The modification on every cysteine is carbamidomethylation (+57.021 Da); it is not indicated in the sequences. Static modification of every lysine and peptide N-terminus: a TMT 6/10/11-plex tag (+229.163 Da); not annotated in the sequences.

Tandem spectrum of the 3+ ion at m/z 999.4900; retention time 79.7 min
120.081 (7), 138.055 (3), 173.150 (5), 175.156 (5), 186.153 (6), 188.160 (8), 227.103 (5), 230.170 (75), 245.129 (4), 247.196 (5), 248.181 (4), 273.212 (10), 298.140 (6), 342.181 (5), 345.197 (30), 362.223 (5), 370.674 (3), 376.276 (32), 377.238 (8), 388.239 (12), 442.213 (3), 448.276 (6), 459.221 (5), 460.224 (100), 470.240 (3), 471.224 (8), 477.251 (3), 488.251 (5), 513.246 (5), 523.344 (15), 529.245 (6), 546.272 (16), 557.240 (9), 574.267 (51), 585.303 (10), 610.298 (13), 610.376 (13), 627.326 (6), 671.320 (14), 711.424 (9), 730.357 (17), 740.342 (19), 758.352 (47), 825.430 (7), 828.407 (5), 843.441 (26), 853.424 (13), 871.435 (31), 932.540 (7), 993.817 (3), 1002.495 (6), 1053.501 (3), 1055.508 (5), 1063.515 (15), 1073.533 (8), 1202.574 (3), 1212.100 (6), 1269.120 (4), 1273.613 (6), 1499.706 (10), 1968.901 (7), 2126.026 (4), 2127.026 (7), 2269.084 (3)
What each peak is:
- F immonium, 120.081
- internal-PE, 227.103
- intact tag, 230.170
- internal-PF, 245.129
- internal-PEA, 298.140
- internal-PPF, 342.181
- b_1, 345.197
- y_1, 376.276
- b_2-H2O, 442.213
- b_2, 460.224
- internal-PPFE, 471.224
- y_2, 523.344
- a_3, 546.272
- b_3-NH3, 557.240
- b_3, 574.267
- y_3, 610.376
- internal-PPFER, 627.326
- b_4, 671.320
- y_4, 711.424
- a_5, 730.357
- b_5-H2O, 740.342
- b_5, 758.352
- y_12++, 828.407
- a_6, 843.441
- b_6-H2O, 853.424
- b_6, 871.435
- prec-NH3+++, 993.817
- y_6, 1002.495
- b_17++, 1063.515
- y_7, 1073.533
- y_8, 1202.574
- y_19++, 1212.100
- y_20++, 1269.120
- y_9, 1273.613
- y_11, 1499.706
Best match: DDNPSLPPFERPEAEAMCTSFK
Confidence: confident, 99%
Mods: only the fixed ones | Formula: C125[13C]8H204N30[15N]2O42S2 | Calculated mass: 2995.4461 Da | Error: +0.7 ppm | Bond coverage: 17 of 21 | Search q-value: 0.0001 | Source protein: Albumin (Alb, P07724) | Stretches of unproven order: P7-E10, P12-E13

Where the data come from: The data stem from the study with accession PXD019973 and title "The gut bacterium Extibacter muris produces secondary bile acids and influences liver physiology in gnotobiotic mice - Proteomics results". Taxon: Mus musculus. Mice were colonized from birth with the minimal microbiota Oligo-MM with or without Extibacter muris and fed a low-fat or high-fat diet for eight weeks. Liver proteomes were measured by TMT-labelled untargeted proteomics to assess the effect of E. muris colonization. Sample details: material: liver. Proteins were digested with trypsin. Spectrometer: Q Exactive HF.